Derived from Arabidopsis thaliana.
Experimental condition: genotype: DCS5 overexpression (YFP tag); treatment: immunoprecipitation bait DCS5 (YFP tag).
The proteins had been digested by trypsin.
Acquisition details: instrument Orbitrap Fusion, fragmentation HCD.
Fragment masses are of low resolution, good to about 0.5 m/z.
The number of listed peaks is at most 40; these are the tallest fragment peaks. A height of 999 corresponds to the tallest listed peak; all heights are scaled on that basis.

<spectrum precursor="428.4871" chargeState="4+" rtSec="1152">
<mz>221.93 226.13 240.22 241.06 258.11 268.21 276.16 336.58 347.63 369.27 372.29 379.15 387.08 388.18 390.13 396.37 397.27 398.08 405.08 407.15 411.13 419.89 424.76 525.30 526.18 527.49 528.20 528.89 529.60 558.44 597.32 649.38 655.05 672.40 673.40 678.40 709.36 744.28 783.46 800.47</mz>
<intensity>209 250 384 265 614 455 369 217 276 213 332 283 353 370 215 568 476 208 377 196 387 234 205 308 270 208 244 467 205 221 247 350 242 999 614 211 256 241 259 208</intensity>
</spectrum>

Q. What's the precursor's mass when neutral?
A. 1709.919 Da, which is the difference m/z − 1.00728 multiplied by 4.

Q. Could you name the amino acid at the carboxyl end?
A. Lysine (K)

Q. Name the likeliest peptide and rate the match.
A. KPAVEEEKKPAVEEK - 0.99

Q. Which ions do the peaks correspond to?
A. 226.13 b2, 276.16 y2, 396.37 b4 or y10(3+), 405.08 y3, 525.30 b5, 529.60 y9(2+), 672.40 y6, 709.36 b13-18(2+), 800.47 y7

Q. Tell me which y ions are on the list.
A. y2, y3, y6, y7 and y9.

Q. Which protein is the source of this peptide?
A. Plasma membrane-associated cation-binding protein 2 (PCAP2, Q9LU05), residues 107 to 121.